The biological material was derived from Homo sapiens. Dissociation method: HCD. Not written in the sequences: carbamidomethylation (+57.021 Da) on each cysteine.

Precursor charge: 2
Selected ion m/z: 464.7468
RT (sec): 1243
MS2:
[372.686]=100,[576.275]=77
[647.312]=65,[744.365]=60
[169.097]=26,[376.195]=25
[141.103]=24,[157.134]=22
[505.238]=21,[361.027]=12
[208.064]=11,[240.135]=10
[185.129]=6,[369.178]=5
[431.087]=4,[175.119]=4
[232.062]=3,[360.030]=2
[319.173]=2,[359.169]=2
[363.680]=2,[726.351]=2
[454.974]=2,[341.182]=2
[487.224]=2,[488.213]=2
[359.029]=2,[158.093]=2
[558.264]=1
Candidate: ALPAAEGGSR
Chance of being right: 99%
Formula: C38H65N13O14
Monoisotopic mass: 927.4774 Da
Source protein: Chromodomain-helicase-DNA-binding protein 1-like (CHD1L, Q86WJ1)
Location: 554-563
Taxon: Homo sapiens
Precursor neutral mass: 927.479 Da
Residues whose order the peaks leave open: A1-L2, G8-S9
Fragment assignments: y8++ at 372.686, y6 at 576.275, y7 at 647.312, y8 at 744.365, PA internal at 169.097, y4 at 376.195, PA-CO internal at 141.103, a2 at 157.134, y5 at 505.238, PAA internal at 240.135, b2 at 185.129, PAAE internal at 369.178, y1 at 175.119, y3 at 319.173, y4-NH3 at 359.169, y8-H2O++ at 363.680, y8-H2O at 726.351, y5-H2O at 487.224, y5-NH3 at 488.213, y1-NH3 at 158.093, y6-H2O at 558.264